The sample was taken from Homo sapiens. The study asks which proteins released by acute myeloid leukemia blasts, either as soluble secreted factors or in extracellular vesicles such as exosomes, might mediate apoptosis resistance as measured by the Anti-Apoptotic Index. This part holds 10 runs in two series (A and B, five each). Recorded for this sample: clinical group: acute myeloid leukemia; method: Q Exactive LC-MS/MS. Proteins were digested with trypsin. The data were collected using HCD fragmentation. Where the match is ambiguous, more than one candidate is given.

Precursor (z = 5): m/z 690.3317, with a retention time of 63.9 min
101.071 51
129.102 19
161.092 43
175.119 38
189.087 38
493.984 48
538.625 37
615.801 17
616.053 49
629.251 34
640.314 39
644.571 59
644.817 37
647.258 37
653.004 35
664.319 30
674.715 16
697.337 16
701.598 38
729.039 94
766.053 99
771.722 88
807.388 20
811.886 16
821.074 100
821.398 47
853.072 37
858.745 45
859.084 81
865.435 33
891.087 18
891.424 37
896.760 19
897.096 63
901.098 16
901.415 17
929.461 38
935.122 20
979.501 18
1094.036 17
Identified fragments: {"175.119": "y1", "538.625": "y12^3", "929.461": "y14^2", "653.004": "y15^3", "729.039": "y17^3", "771.722": "y18^3", "858.745": "y20^3", "896.760": "y21^3", "189.087": "b2", "647.258": "b6", "629.251": "b6-18", "161.092": "a2", "101.071": "Q immonium", "859.084": "y20^3+i"}
Likeliest peptide: TSQNSELNNM[+15.9949]QDLVEDYKKKYEDEINKR
Probability correct: 90%
Mods: oxidation on M10
Chemical formula: C144H231N41O55S
Calculated monoisotopic mass: 3446.6260 Da
Mass error: -1.1 ppm
Intensity explained: 42%
Bonds covered: 10 of 27
From protein: Keratin, type II cytoskeletal 2 epidermal (KRT2, P35908)
Protein's organism: Homo sapiens
Measured neutral mass: 3446.622 Da
Residues whose order the peaks leave open: T1-S2, Q3-E6, N9-M10, D12-L13, E15-D16, Y17-K27